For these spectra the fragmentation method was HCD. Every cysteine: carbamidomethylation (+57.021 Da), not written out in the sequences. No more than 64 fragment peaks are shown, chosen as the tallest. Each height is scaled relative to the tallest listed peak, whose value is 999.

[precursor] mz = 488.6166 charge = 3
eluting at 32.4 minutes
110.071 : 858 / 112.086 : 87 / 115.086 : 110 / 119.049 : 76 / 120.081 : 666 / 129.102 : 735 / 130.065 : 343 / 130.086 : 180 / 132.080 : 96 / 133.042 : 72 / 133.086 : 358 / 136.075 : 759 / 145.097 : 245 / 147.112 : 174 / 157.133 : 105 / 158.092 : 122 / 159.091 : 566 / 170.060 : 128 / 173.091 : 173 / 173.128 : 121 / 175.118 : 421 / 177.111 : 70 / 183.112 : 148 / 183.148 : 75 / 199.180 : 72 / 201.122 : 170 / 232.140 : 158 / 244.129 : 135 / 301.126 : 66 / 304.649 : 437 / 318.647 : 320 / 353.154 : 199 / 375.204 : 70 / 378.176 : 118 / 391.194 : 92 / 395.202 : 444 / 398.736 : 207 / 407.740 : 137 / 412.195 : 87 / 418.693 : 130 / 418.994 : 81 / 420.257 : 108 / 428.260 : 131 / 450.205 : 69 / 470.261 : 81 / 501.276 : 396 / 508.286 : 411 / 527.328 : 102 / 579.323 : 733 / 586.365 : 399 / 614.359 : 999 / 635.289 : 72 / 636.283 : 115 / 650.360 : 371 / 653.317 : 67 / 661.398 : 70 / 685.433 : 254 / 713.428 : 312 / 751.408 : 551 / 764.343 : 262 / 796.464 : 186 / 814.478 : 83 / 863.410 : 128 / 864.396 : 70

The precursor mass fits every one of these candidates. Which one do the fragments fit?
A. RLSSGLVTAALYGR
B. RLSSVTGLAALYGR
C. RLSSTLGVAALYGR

A: RLSSGLVTAALYGR.

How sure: 99%
Assigned peaks: 112.086 = immonium R-NH3, 136.075 = immonium Y, 145.097 = int TA-CO, 158.092 = y1-NH3, 173.091 = int TA, 173.128 = int LS-CO, 175.118 = y1, 183.112 = int LS-H2O, 201.122 = int LS, 232.140 = y2, 244.129 = int TAA, 378.176 = y3-NH3, 395.202 = y3, 398.736 = b8-H2O^2, 407.740 = b8^2, 470.261 = b10-NH3^2, 501.276 = b5, 508.286 = y4, 579.323 = y5, 586.365 = a6, 614.359 = b6, 650.360 = y6, 685.433 = a7, 713.428 = b7, 751.408 = y7, 796.464 = b8-H2O, 814.478 = b8